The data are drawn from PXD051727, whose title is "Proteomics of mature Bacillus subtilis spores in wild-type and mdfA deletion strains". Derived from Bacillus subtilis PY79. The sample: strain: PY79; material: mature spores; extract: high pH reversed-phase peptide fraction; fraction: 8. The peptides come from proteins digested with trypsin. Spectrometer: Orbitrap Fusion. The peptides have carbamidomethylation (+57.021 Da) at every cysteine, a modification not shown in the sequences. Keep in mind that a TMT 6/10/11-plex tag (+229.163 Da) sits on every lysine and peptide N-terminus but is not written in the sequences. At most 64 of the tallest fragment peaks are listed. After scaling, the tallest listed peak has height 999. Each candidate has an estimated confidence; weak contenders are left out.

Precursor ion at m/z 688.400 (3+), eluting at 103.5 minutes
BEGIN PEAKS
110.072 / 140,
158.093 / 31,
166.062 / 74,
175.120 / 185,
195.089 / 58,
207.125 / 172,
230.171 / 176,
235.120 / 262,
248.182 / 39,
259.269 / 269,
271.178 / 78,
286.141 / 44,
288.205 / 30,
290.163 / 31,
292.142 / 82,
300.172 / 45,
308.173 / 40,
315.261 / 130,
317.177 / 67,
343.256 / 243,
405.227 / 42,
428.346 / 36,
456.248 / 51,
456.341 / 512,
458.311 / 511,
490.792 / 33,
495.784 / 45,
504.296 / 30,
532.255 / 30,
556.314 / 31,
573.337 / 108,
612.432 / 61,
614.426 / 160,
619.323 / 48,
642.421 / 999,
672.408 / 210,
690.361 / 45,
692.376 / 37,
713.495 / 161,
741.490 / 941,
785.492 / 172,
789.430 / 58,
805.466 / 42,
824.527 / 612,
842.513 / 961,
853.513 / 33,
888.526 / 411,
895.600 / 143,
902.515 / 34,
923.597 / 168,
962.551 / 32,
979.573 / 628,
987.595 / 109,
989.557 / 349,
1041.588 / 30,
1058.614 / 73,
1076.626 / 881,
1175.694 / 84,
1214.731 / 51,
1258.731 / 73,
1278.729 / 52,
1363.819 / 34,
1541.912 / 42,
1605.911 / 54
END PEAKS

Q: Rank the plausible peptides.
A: ILWVM(+15.99)VPHGIVDAVLR (prob. 90%)

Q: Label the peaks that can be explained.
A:
- immonium H, 110.072
- y1-NH3, 158.093
- y1, 175.120
- HG internal, 195.089
- PH-CO internal, 207.125
- tag ion, 230.171
- PH internal, 235.120
- y2-NH3, 271.178
- VDA internal, 286.141
- y2, 288.205
- PHG internal, 292.142
- LW internal, 300.172
- HGI internal, 308.173
- a1, 315.261
- b1, 343.256
- PHGI internal, 405.227
- a2, 428.346
- b2, 456.341
- y4, 458.311
- PHGIV internal, 504.296
- y5-NH3, 556.314
- y5, 573.337
- a3, 614.426
- PHGIVD internal, 619.323
- b3, 642.421
- y6, 672.408
- a4, 713.495
- b4, 741.490
- y7, 785.492
- b5-CH4SO, 824.527
- y8, 842.513
- b5, 888.526
- b6-CH4SO, 923.597
- y9-NH3, 962.551
- y9, 979.573
- b6, 987.595
- y10-H2O, 1058.614
- y10, 1076.626
- y11, 1175.694
- b9-CH4SO, 1214.731
- y12-CH4SO, 1258.731
- b9, 1278.729
- b12-CH4SO, 1541.912
- b12, 1605.911

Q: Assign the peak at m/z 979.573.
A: The peak at m/z 979.573 comes from y9, that is, the last 9 residues (HGIVDAVLR), charge 1+.

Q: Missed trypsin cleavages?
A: No missed cleavages.

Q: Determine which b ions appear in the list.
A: b1, b2, b3, b4, b5, b6, b9 and b12.